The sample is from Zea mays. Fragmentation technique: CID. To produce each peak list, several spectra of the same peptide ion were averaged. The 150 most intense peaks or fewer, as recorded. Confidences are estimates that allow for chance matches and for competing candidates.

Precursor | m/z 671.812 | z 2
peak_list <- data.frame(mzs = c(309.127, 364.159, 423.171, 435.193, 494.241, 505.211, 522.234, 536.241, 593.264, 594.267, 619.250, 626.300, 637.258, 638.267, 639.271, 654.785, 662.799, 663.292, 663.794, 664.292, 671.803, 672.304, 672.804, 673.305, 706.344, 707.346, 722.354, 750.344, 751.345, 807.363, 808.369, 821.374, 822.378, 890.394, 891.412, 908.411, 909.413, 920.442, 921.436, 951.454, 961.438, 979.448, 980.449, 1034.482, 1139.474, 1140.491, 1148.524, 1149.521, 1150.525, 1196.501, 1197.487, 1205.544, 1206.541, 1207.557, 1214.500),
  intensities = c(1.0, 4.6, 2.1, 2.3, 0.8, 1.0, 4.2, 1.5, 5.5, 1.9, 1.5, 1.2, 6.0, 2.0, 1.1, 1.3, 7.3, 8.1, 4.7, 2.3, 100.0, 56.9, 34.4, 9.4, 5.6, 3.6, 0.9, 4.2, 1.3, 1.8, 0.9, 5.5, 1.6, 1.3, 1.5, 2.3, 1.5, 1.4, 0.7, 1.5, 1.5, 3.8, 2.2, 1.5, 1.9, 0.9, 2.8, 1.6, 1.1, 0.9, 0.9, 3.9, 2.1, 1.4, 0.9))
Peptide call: HGNNVDLGTAC(+57.02)GK (prob. 99%)
Explained intensity: 99%; Bonds covered: 12 of 12; Organism: Zea mays; Residues whose order the peaks leave open: none
Ions assigned: 671.803: parent²⁺ | 672.304: parent²⁺ 13C | 672.804: parent²⁺ 13C2 | 673.305: parent²⁺ 13C3 | 663.292: parent-NH3²⁺ | 662.799: parent-H2O²⁺ | 637.258: b6 | 706.344: y7 | 821.374: y8 | 593.264: y6 | 663.794: parent-NH3²⁺ 13C | 364.159: y3 | 522.234: b5 | 750.344: b7 | 1205.544: y12 | 979.448: b10 | 707.346: y7 13C | 1148.524: y11 | 435.193: y4 | 908.411: b9 | 664.292: parent-NH3²⁺ 13C2 | 980.449: b10 13C | 1206.541: y12 13C | 423.171: b4 | 638.267: b6 13C | 1139.474: b11 | 594.267: y6 13C | 807.363: b8 | 1149.521: y11 13C | 822.378: y8 13C | 536.241: y5 | 951.454: a10 | 909.413: b9 13C | 961.438: b10-H2O | 619.250: b6-H2O | 1034.482: y10 | 891.412: b9-H2O 13C | 920.442: y9 | 1207.557: y12 13C2 | 751.345: b7 13C | 890.394: b9-H2O | 1150.525: y11 13C2 | 639.271: b6 13C2 | 505.211: b5-NH3 | 309.127: b3 | 1196.501: b12 | 808.369: b8 13C | 1140.491: b11 13C | 722.354: a7 | 1197.487: b12 13C | 494.241: a5 | 921.436: y9 13C